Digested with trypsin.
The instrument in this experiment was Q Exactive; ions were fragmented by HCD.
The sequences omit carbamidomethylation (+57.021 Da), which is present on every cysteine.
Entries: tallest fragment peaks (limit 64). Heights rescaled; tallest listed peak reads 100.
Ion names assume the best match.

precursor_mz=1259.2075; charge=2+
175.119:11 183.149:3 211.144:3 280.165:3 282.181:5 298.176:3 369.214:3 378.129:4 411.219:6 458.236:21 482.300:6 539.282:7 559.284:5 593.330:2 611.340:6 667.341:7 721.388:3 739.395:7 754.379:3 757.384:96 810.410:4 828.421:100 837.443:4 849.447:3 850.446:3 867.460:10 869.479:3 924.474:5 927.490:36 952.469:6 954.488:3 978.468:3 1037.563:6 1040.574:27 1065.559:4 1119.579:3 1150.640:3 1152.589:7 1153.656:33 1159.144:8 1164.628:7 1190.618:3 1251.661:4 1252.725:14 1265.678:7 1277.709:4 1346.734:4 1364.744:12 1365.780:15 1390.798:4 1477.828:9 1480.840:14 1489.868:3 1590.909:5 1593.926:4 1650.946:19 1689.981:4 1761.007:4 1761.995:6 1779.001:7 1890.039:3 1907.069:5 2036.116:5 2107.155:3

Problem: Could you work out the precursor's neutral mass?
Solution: Applying (m/z − 1.00728) × 2 yields 2516.400 Da.

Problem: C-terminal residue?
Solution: It is arginine (R).

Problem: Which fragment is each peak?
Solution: 175.12 -> y1; 458.24 -> y4; 559.28 -> y5; 757.38 -> y7; 828.42 -> y8; 927.49 -> y9; 1040.57 -> y10; 1153.66 -> y11; 1252.73 -> y12; 1480.84 -> y14; 1593.93 -> y15; 1650.95 -> y16; 1779.00 -> y17; 1907.07 -> y18; 2036.12 -> y19; 2107.16 -> y20; 1159.14 -> y22^2; 298.18 -> b3; 482.30 -> b5; 611.34 -> b6; 739.40 -> b7; 867.46 -> b8; 924.47 -> b9; 1037.56 -> b10; 1152.59 -> b11; 1265.68 -> b12; 1364.74 -> b13; 1477.83 -> b14; 1590.91 -> b15; 1689.98 -> b16; 1761.01 -> b17; 810.41 -> y8-H2O; 1890.04 -> y18-NH3; 1150.64 -> y22-NH3^2; 280.17 -> b3-H2O; 593.33 -> b6-H2O; 721.39 -> b7-H2O; 849.45 -> b8-H2O; 1346.73 -> b13-H2O; 183.15 -> int PL-CO; 211.14 -> int PL; 282.18 -> int PLA; 369.21 -> int SPLA; 539.28 -> int PLAEQ; 667.34 -> int PLAEQQ

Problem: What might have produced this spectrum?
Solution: LSPLAEQQGLDLVLLVAPTTPADR
Conf.: 0.99
Competing matches: none

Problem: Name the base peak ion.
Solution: The peak at m/z 828.421 is assigned to y8, which represents the last 8 residues (APTTPADR), charge 1+.

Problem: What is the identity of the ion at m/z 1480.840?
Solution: Peak m/z 1480.840 -> y14: the last 14 residues (DLVLLVAPTTPADR), charge 1+.

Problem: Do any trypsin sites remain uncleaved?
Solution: None were missed.

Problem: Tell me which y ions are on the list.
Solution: y1, y4, y5, y7, y8, y9, y10, y11, y12, y14, y15, y16, y17, y18, y19, y20 and y22.